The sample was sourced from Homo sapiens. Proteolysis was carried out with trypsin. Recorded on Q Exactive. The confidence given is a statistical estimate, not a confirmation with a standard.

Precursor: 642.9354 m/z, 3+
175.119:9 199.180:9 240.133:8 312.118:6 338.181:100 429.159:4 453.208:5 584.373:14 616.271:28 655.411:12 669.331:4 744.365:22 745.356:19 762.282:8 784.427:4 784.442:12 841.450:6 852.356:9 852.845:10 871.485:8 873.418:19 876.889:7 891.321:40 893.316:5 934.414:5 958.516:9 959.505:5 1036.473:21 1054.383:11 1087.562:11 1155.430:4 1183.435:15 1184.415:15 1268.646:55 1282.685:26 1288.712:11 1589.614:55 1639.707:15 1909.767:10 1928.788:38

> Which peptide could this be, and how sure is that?
C[Carbamidomethyl]DRDNTEYEKYDYR
Confidence: confident

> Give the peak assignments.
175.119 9 y1
199.180 9 unassigned
240.133 8 unassigned
312.118 6 unassigned
338.181 100 y2
429.159 4 unassigned
453.208 5 y3
584.373 14 unassigned
616.271 28 y4
655.411 12 unassigned
669.331 4 unassigned
744.365 22 y5
745.356 19 unassigned
762.282 8 b6
784.427 4 unassigned
784.442 12 unassigned
841.450 6 unassigned
852.356 9 unassigned
852.845 10 unassigned
871.485 8 unassigned
873.418 19 unassigned
876.889 7 unassigned
891.321 40 b7
893.316 5 unassigned
934.414 5 unassigned
958.516 9 unassigned
959.505 5 unassigned
1036.473 21 y7
1054.383 11 b8
1087.562 11 unassigned
1155.430 4 a9
1183.435 15 b9
1184.415 15 unassigned
1268.646 55 unassigned
1282.685 26 unassigned
1288.712 11 unassigned
1589.614 55 b12
1639.707 15 unassigned
1909.767 10 unassigned
1928.788 38 unassigned

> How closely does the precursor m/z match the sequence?
By calculation the m/z is 642.9356, which means an error of -0.3 ppm.